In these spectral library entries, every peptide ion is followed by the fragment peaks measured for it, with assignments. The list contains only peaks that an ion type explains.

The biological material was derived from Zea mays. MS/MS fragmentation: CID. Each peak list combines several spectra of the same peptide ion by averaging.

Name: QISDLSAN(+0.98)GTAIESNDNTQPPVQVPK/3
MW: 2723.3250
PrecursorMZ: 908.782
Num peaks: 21
244.160 8 y2+
343.228 5 y3+
382.730 7 y7++
471.286 10 y4+
540.261 5 b5-NH3+
557.284 10 b5+
644.317 9 b6+
667.404 6 y6+
697.341 5 b7-H2O+
715.349 11 b7+
764.456 100 y7+
776.871 6 y14++
892.511 8 y8+
903.103 11 precursor-NH3+++
988.446 7 b10+
993.564 4 y9+
1040.993 4 y20++
1059.480 4 b11+
1107.606 4 y10+
1172.561 8 b12+
1301.604 6 b13+
Confidence in the match: very strong

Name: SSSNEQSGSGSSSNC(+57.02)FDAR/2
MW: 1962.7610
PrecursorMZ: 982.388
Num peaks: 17
361.188 44 y3+
487.170 63 b5-H2O+
505.185 36 b5+
615.223 40 b6-H2O+
668.271 80 y5+
703.236 36 b7-NH3+
720.268 63 b7+
786.298 25 y15-NH3++
869.349 14 y7+
956.389 18 y8+
973.848 75 precursor-NH3++
974.364 52 precursor-NH3++ isotope
1100.445 100 y10+
1182.423 15 b13+
1244.482 41 y12+
1296.478 29 b14+
1331.506 17 y13+
Confidence in the match: very strong